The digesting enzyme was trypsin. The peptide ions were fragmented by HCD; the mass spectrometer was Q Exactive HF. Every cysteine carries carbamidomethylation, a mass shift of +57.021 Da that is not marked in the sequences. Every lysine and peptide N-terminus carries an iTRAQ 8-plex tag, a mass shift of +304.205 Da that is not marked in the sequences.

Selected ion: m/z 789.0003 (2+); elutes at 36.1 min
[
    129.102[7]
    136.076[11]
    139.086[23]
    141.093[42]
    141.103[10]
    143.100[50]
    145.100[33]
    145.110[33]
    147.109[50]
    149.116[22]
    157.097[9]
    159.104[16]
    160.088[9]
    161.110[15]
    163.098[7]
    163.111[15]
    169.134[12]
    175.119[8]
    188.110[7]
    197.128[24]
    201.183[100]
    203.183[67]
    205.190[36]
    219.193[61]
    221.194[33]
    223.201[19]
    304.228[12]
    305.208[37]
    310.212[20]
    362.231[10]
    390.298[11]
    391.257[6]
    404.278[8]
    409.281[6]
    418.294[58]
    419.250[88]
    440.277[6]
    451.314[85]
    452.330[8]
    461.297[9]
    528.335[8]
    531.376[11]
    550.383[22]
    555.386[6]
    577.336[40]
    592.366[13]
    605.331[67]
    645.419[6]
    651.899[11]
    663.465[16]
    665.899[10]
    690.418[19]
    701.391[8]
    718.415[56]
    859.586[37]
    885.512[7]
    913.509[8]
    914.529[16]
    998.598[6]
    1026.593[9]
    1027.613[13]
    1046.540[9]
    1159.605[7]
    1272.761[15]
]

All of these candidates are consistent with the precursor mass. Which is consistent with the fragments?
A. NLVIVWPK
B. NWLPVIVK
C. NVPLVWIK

Answer: B, NWLPVIVK. b and y ions matched to peaks: 2 for A, 9 for B and 2 for C.

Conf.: almost certain, 99%
Explained peaks: {"419.250": "b1+", "451.314": "y1+", "605.331": "b2+", "718.415": "b3+", "577.336": "a2+", "859.586": "y5+", "305.208": "cleaved tag", "550.383": "y2+", "310.212": "internal LPV", "690.418": "a3+", "663.465": "y3+", "914.529": "b5+", "1027.613": "b6+", "701.391": "b3-NH3+", "391.257": "a1+"}